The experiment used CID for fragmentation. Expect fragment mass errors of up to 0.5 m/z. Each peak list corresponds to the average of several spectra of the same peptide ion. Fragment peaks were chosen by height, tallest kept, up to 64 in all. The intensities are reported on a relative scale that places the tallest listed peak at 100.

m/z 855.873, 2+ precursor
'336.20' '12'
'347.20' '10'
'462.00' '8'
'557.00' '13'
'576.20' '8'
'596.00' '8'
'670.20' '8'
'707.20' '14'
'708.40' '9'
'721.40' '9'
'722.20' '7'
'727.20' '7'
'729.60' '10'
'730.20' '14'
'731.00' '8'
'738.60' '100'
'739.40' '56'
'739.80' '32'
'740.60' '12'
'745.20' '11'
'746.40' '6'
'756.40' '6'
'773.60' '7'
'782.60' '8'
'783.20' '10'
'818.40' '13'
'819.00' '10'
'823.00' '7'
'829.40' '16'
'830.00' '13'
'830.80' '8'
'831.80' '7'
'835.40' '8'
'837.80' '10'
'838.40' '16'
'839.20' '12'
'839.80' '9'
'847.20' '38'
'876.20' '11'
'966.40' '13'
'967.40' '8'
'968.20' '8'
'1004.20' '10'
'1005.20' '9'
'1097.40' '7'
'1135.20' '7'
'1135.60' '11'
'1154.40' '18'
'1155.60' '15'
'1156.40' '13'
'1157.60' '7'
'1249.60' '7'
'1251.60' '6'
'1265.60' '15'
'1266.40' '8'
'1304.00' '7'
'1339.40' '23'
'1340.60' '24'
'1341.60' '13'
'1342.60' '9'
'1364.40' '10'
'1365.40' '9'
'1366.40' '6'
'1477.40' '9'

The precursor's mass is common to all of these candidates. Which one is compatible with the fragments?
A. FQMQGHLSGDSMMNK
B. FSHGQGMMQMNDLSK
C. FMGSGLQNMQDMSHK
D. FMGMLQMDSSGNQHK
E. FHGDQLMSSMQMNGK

B. Ion matches (b and y): 2 for A, 21 for B, 8 for C, 5 for D and 3 for E.

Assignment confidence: very strong, 99%
What each peak is:
- 347.20: y3
- 462.00: y4
- 557.00: b5
- 576.20: y5
- 596.00: b6-H2O
- 670.20: y12(2+)
- 707.20: y6
- 727.20: b7-H2O
- 738.60: y13(2+)
- 745.20: b7
- 835.40: y7
- 847.20: precursor-H2O(2+)
- 876.20: b8
- 966.40: y8
- 967.40: y8+i
- 1004.20: b9
- 1097.40: y9
- 1135.20: b10
- 1154.40: y10
- 1155.60: y10+i
- 1249.60: b11
- 1339.40: y12
- 1340.60: y12+i
- 1364.40: b12
- 1365.40: b12+i
- 1477.40: b13